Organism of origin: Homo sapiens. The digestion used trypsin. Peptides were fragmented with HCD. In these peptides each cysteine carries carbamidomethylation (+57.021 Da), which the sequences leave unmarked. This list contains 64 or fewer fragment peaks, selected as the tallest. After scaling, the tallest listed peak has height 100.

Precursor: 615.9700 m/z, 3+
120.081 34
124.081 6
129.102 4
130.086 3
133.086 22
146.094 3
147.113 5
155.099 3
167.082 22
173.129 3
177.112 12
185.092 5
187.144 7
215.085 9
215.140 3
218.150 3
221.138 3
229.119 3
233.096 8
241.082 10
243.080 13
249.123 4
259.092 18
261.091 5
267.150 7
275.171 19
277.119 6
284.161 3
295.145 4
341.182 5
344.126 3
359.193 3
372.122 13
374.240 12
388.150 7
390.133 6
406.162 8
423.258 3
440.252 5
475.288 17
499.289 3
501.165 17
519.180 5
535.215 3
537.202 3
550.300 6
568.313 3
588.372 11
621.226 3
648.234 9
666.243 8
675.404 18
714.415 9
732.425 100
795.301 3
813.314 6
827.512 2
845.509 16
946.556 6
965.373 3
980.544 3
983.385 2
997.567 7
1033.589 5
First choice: EMEEFFSTLGSLTVGAK
Match probability: 99%
PTMs: none
Chemical formula: C82H128N18O28S
Theoretical neutral mass: 1844.8866 Da
Share of listed intensity explained: 76%
Cleavages seen: 15 of 16
Species: Homo sapiens
Neutral mass: 1844.888 Da
Residues whose order the peaks leave open: E1-M2
Annotation:
120.081  F immonium
129.102  y1-H2O+
130.086  y1-NH3+
147.113  y1+
187.144  internal TL-CO
215.140  internal TL
218.150  y2+
233.096  a2+
241.082  internal EE-H2O
243.080  b2-H2O+
249.123  internal EF-CO
259.092  internal EE
261.091  b2+
267.150  internal FF-CO
275.171  y3+
277.119  internal EF
295.145  internal FF
359.193  internal STLG
372.122  b3-H2O+
374.240  y4+
388.150  internal EEF-H2O
390.133  b3+
406.162  internal EEF
423.258  y9++
475.288  y5+
501.165  b4-H2O+
519.180  b4+
537.202  internal MEEF
588.372  y6+
648.234  b5-H2O+
666.243  b5+
675.404  y7+
714.415  y8-H2O+
732.425  y8+
795.301  b6-H2O+
813.314  b6+
845.509  y9+
946.556  y10+
983.385  b8-H2O+
1033.589  y11+